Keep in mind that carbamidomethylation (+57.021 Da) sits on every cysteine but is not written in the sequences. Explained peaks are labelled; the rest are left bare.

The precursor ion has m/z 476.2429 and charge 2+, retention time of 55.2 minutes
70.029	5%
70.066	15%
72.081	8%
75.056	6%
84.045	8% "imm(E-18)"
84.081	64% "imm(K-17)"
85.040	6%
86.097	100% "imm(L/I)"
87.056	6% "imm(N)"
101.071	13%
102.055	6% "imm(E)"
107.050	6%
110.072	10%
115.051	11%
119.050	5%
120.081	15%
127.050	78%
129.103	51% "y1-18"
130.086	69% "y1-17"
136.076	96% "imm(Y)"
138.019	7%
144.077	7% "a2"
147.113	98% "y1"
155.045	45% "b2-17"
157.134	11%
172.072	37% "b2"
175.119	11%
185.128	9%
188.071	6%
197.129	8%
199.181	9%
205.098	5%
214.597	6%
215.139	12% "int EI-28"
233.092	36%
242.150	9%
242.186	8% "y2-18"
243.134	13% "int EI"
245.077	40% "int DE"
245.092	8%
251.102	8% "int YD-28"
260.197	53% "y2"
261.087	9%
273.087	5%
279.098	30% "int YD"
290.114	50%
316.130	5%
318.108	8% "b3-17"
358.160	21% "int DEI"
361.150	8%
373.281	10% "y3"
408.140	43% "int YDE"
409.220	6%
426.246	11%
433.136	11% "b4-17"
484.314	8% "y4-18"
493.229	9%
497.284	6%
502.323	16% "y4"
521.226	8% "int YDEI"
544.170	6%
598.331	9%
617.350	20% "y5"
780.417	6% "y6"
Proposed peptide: GNYDEIIK (secure)
Mods: none | Formula: C42H66N10O15 | Theoretical neutral mass: 950.4709 Da | Explained intensity: 68% | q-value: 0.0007 | Precursor neutral mass: 950.471 Da | Residues whose order the peaks leave open: G1-N2

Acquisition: Organism(s): Staphylococcus aureus. Cells were lysed with lysostaphin and deoxycholate, reduced with TCEP, alkylated with chloroacetamide, precipitated with chloroform-methanol, digested with trypsin and desalted on C18. Analysis was by nanoLC reversed-phase C18 on a Q Exactive HF-X with nano-ESI. Sample details: strain: SA191REV (sequence type 239); material: cells; medium: LB. The digestion used trypsin.